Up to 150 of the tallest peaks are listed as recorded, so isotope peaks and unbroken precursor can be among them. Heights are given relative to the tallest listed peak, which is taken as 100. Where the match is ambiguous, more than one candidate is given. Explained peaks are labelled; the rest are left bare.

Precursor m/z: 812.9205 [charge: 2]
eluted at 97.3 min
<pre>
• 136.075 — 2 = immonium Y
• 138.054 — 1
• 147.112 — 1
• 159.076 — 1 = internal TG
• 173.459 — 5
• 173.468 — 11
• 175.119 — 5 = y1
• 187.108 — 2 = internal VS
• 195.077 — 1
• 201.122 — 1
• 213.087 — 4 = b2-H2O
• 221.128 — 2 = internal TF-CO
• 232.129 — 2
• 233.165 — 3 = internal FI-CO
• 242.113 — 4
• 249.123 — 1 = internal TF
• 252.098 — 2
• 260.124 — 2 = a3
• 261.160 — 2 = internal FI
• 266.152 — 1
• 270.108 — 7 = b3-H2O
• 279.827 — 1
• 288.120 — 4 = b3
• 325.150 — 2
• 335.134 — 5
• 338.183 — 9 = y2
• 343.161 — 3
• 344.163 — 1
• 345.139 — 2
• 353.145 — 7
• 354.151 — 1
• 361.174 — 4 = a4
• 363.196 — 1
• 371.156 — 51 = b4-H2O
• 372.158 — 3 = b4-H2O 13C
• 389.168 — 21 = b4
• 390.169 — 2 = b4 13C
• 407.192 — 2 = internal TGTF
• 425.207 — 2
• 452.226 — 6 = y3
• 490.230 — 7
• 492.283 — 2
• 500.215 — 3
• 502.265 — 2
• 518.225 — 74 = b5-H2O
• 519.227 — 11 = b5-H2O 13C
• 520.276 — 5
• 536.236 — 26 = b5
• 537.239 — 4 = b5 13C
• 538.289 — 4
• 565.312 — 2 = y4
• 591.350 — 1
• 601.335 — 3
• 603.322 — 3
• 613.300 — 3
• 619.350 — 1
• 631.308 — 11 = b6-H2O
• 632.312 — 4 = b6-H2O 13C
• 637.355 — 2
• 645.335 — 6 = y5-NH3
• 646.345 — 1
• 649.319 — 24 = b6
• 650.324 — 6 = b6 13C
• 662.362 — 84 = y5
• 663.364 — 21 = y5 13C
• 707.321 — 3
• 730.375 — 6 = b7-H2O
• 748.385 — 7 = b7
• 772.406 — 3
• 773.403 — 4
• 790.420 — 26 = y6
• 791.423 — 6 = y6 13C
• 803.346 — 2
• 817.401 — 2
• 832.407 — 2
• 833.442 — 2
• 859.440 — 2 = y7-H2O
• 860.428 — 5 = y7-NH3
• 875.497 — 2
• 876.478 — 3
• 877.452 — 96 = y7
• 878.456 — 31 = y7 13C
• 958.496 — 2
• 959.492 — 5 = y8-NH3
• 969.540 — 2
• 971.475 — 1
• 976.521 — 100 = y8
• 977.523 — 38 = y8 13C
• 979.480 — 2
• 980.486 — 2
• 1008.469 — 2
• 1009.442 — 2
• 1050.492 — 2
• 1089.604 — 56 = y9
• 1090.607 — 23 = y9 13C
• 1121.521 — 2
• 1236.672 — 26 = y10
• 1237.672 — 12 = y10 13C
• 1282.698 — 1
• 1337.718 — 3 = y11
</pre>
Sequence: (+42.01)-STGTFIVSQPLNYR
P(correct): 99%
Modifications: acetylation on the N-terminus | Chemical formula: C73H113N19O23 | Monoisotopic mass: 1623.8257 Da | Intensity explained: 87% | Cleavages seen: 11 of 13 | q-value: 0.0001 | From protein: 4-trimethylaminobutyraldehyde dehydrogenase (ALDH9A1, Q29228) | Protein positions: 2-15 | Organism: Sus scrofa | Order not fixed by the main ion series: S1-G3

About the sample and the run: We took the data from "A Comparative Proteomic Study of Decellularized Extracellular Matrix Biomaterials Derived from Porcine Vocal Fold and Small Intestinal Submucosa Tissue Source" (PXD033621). The sample is from Sus scrofa. Sample conditions: material: small intestinal submucosa; treatment: decellularized (commercial). Enzymatic digestion was performed using trypsin. Instrument | Orbitrap Fusion.